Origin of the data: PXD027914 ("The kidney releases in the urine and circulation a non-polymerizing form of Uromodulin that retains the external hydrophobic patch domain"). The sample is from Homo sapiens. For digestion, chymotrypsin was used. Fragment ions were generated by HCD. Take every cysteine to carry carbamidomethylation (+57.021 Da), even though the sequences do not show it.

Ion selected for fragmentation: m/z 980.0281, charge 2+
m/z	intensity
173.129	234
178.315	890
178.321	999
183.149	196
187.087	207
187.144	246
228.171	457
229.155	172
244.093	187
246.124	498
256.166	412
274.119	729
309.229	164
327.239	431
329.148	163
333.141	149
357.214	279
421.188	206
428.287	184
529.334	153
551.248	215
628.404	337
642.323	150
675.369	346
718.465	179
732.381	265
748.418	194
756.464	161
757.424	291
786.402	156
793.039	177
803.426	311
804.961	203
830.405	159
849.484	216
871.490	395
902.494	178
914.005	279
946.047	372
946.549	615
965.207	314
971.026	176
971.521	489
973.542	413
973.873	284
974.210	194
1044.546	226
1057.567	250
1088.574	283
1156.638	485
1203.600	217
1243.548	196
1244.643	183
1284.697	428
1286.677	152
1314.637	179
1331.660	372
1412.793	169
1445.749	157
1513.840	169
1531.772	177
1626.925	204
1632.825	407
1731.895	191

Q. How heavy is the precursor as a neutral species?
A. With 1.00728 as the proton mass, (m/z − 1.00728) × 2 = 1958.042 Da.

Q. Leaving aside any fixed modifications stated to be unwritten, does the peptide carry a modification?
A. No modification to report.

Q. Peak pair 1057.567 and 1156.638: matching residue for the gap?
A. It works out to 99.071, which fits valine (V) (residue mass 99.068).

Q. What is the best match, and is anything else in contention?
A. VKVTSIQDWVQKTIAEN [high, 99%]

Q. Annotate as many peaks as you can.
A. [(971.52, "prec-NH3^2"), (1156.64, "b10"), (228.17, "b2"), (327.24, "b3"), (1284.70, "b11"), (1632.83, "y14"), (871.49, "b8"), (1331.66, "y11"), (675.37, "y6"), (628.40, "b6"), (803.43, "y7"), (757.42, "b13^2"), (1088.57, "y9"), (914.01, "b16^2"), (1057.57, "b9"), (1203.60, "y10"), (849.48, "b15^2"), (1626.93, "b14"), (804.96, "b14-H2O^2"), (748.42, "b13-H2O^2"), (1731.90, "y15"), (244.09, "y2-H2O"), (428.29, "b4"), (1314.64, "y11-NH3"), (902.49, "y8"), (1531.77, "y13"), (971.03, "prec-H2O^2"), (1412.79, "b12"), (1513.84, "b13"), (309.23, "b3-H2O"), (756.46, "b7"), (786.40, "y7-NH3"), (333.14, "y3")]

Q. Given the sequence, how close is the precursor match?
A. Theoretical m/z 980.0309; mass error -2.9 ppm.

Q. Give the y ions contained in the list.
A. y3, y6, y7, y8, y9, y10, y11, y13, y14 and y15.

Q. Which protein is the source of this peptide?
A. Haptoglobin (HP, P00738), residues 390 to 406.